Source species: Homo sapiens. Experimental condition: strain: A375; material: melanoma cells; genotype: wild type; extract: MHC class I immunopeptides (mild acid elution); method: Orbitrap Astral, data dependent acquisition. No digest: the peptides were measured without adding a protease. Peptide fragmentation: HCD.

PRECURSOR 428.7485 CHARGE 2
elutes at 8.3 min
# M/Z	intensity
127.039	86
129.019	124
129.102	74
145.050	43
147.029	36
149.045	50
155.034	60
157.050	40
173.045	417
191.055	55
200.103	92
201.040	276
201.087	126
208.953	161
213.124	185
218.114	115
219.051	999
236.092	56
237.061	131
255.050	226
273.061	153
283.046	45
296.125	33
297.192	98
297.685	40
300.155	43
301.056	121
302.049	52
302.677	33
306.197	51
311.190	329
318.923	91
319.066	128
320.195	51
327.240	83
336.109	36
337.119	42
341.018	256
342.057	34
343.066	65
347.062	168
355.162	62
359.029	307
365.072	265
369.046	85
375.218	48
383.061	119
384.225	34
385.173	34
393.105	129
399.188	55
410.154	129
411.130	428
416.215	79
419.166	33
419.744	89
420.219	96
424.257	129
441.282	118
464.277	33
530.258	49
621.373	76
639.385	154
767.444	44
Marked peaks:
| m/z | ion |
|---|---|
| 218.114 | y2 +QA |
| 416.215 | y4 +PT |
| 530.258 | y5 +N |
| 327.240 | b3 +KVV |
| 441.282 | b4 +N |
| 639.385 | b6 +PT |
| 320.195 | b6 2+ |
| 767.444 | b7 +Q |
| 384.225 | b7 2+ |
| 200.103 | y2-H2O |
| 201.087 | y2-NH3 |
| 399.188 | y4-NH3 |
| 424.257 | b4-NH3 |
| 621.373 | b6-H2O |
| 311.190 | b6-H2O 2+ |
| 375.218 | b7-H2O 2+ |
| 419.744 | parent-H2O 2+ |
Call: KVVNPTQA 0.98
Mods: none
Elemental formula: C37H65N11O12
Theoretical neutral mass: 855.4814 Da
Precursor error: +1.2 ppm
Explained intensity: 21%
Species: Bos taurus
Stretches of unproven order: K1-V3, P5-T6